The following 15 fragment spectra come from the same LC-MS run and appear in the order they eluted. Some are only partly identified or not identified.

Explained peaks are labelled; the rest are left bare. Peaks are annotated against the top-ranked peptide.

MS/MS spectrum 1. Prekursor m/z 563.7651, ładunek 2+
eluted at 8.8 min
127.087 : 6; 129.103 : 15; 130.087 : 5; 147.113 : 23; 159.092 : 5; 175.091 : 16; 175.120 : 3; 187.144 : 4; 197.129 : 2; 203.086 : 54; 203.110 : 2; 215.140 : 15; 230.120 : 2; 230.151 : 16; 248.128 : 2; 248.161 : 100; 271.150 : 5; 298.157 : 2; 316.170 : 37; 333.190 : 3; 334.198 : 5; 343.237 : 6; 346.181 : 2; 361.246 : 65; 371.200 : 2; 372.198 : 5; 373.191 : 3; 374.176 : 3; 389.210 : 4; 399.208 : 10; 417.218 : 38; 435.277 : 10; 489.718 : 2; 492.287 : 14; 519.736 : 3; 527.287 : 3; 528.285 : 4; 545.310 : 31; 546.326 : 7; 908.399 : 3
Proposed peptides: no confident match

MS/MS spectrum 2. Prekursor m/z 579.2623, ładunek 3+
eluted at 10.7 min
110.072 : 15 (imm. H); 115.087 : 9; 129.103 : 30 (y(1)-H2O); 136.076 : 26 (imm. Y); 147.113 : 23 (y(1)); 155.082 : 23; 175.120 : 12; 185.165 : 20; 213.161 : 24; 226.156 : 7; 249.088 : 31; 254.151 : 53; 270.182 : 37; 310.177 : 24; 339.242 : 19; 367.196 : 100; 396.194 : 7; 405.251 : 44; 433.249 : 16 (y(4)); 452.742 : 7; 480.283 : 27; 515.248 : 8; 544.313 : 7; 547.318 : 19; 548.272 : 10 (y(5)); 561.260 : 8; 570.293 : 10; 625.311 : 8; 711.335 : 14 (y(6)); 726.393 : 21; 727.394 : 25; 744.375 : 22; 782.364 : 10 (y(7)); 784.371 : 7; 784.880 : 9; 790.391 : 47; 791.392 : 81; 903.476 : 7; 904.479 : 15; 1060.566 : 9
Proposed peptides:
1) HSHLDSGGYAYDQSAK, 0.90

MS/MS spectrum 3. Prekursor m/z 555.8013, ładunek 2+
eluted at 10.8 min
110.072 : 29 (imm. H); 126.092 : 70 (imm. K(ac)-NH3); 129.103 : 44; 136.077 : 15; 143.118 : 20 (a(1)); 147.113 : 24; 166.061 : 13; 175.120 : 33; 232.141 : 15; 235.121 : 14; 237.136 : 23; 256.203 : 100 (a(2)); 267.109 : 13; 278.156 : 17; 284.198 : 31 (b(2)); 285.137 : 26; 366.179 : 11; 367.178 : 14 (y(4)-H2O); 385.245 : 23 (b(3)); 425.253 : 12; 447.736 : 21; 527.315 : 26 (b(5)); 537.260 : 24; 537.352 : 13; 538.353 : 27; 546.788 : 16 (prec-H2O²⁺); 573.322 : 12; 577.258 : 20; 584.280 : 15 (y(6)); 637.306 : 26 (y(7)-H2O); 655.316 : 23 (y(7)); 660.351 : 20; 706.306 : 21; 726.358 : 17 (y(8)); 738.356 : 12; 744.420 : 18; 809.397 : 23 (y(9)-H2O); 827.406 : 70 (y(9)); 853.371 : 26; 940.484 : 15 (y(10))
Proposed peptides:
1) K[+42.0106]LTAAAQGHTA, 0.98

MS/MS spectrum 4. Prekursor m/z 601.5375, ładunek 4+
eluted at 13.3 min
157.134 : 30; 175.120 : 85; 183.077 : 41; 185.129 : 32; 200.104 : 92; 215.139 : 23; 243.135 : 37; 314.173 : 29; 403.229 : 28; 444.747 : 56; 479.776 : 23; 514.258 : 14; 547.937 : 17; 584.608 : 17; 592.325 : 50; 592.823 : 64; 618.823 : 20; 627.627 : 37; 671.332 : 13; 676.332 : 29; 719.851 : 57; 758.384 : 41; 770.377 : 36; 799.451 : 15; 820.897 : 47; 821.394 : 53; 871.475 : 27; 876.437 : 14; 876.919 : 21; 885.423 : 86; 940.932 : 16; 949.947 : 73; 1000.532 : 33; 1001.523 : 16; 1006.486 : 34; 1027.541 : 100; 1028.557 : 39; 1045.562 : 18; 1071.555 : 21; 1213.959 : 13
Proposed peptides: unidentified

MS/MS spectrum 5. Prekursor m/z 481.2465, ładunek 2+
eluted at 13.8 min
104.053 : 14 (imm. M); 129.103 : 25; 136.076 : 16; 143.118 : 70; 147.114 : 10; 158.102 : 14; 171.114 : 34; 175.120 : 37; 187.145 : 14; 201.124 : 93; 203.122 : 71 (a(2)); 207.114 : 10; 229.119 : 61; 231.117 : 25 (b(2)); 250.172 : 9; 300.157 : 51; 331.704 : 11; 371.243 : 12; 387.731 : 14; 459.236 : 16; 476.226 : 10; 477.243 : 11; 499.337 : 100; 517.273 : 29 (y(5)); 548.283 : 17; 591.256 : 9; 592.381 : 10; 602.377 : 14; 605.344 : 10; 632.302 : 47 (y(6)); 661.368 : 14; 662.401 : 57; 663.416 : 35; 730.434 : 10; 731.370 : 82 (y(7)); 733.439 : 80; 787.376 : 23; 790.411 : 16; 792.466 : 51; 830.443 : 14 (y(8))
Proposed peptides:
1) MVVDAAREA, 0.85
Probably co-isolated: DLAYPVRK/2 at m/z 481.28, with y(1) 147.114, b(2) 229.119, b(3) 300.157, y(4) 499.337, y(5) 662.401, y(6) 733.439

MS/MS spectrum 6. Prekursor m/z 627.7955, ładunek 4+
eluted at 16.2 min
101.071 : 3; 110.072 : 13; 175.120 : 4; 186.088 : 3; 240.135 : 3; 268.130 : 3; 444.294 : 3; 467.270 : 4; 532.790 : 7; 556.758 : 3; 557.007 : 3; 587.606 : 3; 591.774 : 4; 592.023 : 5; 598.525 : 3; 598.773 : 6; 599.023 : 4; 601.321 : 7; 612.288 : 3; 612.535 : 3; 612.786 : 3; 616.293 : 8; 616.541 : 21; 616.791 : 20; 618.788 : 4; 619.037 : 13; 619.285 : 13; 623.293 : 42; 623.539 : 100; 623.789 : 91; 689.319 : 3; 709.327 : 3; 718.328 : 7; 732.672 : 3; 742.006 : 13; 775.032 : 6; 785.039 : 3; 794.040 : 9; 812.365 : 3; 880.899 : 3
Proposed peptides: unassigned

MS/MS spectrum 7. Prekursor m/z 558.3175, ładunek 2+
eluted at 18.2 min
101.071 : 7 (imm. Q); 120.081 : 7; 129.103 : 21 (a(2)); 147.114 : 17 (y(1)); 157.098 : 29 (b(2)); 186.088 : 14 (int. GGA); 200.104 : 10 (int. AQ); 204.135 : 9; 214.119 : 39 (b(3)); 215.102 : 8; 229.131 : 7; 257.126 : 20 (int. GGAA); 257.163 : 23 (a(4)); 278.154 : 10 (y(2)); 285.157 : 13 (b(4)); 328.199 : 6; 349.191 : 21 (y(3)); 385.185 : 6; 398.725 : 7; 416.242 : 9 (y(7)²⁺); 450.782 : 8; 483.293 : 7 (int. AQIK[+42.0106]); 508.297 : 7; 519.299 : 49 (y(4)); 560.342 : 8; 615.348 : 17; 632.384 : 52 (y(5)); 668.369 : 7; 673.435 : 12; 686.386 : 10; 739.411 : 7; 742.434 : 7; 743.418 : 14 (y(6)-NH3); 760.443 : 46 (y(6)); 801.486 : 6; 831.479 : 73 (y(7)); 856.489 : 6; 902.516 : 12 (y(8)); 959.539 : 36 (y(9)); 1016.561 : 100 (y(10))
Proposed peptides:
1) VGGAAQIK[+42.0106]AMK, 0.99

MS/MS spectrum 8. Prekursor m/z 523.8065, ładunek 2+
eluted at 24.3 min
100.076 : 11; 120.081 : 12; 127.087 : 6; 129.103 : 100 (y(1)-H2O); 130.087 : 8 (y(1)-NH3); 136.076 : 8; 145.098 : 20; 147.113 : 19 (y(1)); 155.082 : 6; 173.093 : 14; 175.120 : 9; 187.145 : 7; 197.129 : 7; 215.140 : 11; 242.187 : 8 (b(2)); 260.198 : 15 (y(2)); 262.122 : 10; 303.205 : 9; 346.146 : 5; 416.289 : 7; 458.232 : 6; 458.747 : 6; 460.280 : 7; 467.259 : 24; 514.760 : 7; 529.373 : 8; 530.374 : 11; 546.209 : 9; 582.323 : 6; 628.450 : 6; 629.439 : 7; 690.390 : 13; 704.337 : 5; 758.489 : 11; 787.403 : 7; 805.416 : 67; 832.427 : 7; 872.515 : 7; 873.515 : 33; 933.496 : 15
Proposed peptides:
1) KIDSTELLK, 0.70
Probably co-isolated: ATDEVLLGVK/2 at m/z 522.80, with b(2) 173.093, y(3) 303.205, y(4) 416.289, y(5) 529.373, y(8) 872.515

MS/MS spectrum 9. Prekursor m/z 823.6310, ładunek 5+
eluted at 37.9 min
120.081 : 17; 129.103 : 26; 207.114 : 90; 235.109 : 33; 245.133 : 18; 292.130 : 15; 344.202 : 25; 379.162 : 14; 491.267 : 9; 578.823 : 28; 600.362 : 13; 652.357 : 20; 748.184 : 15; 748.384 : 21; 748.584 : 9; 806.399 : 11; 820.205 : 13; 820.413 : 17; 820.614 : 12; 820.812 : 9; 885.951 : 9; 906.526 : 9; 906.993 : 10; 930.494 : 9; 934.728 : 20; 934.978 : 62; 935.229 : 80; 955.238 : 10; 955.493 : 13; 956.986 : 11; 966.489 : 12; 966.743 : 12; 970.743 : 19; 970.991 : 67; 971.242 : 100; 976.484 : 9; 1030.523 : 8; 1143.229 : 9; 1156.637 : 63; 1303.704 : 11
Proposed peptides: unassigned

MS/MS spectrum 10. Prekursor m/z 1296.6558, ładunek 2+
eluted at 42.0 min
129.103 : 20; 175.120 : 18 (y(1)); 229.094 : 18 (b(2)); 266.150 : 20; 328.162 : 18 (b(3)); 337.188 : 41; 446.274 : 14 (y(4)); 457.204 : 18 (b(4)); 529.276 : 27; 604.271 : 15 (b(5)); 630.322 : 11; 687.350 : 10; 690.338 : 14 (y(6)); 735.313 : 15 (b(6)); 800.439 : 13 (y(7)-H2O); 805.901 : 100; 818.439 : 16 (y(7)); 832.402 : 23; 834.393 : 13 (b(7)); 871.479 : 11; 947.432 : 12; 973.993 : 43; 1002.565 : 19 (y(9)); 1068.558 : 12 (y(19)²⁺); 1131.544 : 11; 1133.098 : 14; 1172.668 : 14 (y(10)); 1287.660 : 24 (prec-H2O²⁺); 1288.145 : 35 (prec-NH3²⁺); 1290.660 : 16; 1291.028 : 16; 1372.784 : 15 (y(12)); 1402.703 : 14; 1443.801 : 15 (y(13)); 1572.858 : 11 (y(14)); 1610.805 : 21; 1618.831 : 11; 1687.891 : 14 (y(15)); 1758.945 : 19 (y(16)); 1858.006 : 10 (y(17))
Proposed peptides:
1) NNVEFMVADEASLK[+42.0106]ALKEDLASR, 0.99

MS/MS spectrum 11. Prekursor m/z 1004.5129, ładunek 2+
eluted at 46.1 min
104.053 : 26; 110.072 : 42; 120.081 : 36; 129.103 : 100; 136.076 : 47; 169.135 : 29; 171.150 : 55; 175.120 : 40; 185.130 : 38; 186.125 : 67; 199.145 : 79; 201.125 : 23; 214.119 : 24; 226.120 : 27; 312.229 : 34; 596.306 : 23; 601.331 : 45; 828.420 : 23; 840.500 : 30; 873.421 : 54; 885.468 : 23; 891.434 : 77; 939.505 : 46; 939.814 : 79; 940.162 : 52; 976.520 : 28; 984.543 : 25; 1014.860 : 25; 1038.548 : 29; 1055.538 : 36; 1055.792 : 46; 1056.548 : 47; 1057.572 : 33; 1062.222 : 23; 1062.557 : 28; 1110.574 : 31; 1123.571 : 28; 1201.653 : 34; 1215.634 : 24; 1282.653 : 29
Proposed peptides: unassigned

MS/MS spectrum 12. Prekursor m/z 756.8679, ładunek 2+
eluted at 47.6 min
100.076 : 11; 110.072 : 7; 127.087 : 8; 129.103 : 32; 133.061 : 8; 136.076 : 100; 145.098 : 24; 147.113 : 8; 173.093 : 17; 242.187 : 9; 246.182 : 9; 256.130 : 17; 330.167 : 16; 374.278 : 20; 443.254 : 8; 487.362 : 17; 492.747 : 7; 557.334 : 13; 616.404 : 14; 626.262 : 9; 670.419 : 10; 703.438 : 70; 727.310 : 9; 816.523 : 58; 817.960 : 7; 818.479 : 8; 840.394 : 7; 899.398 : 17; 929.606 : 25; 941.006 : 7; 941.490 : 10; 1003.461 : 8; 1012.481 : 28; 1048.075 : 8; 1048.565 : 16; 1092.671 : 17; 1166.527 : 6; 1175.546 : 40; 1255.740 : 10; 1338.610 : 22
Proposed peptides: unidentified
A peptide near this m/z would explain some peaks: ATTLDMHELYYLLSEIKVK/3 at m/z 756.41, with y(1) 147.113, b(2) 173.093, y(2) 246.182, y(3) 374.278, y(4) 487.362, y(5) 616.404, y(6) 703.438, y(7) 816.523, b(8) 899.398, y(8) 929.606, b(9) 1012.481, y(9) 1092.671, b(10) 1175.546, b(11) 1338.610

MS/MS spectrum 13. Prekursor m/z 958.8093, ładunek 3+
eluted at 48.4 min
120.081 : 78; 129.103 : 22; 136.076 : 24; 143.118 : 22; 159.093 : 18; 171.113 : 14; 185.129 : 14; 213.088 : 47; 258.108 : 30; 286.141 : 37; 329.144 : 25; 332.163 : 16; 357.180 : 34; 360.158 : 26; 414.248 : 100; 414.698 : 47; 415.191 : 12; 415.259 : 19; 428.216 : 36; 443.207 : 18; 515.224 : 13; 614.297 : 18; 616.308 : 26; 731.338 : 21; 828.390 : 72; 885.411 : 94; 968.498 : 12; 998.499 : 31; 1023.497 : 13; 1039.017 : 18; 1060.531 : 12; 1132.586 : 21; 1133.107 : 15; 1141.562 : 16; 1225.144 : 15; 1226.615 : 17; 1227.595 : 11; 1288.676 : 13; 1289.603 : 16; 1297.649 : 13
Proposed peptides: not identified

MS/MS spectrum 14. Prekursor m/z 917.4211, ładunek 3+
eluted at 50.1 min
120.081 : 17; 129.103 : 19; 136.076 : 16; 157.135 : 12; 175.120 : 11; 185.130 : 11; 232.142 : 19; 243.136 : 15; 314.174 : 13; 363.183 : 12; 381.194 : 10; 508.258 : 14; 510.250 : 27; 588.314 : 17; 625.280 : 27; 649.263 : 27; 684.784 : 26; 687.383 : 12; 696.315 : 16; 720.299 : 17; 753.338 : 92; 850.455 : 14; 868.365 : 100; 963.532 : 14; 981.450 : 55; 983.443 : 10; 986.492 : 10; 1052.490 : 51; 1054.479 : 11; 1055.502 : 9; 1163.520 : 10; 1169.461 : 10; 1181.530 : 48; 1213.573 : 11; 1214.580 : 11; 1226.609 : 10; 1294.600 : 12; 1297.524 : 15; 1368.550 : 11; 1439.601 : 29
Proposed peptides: unidentified

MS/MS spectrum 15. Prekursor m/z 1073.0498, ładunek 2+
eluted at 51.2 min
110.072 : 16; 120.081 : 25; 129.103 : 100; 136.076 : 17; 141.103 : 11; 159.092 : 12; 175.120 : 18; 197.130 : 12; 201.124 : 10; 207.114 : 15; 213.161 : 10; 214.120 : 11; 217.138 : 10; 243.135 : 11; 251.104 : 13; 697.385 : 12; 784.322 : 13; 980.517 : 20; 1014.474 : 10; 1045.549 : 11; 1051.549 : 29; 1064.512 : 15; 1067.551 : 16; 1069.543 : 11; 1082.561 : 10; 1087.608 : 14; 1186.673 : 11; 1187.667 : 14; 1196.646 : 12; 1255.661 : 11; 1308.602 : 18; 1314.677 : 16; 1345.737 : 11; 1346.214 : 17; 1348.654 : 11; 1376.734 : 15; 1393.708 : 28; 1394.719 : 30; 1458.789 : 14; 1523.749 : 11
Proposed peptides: unassigned

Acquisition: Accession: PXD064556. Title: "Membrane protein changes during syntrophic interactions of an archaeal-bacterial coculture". The study's record names Nitratidesulfovibrio vulgaris str. Hildenborough and Methanococcus maripaludis S2. The sample: material: whole cells; medium: CCMA medium, anaerobic, 37 °C; time: stationary phase. Protease for the digest: trypsin. MS2 spectra: HCD, acquired on Orbitrap Exploris 480.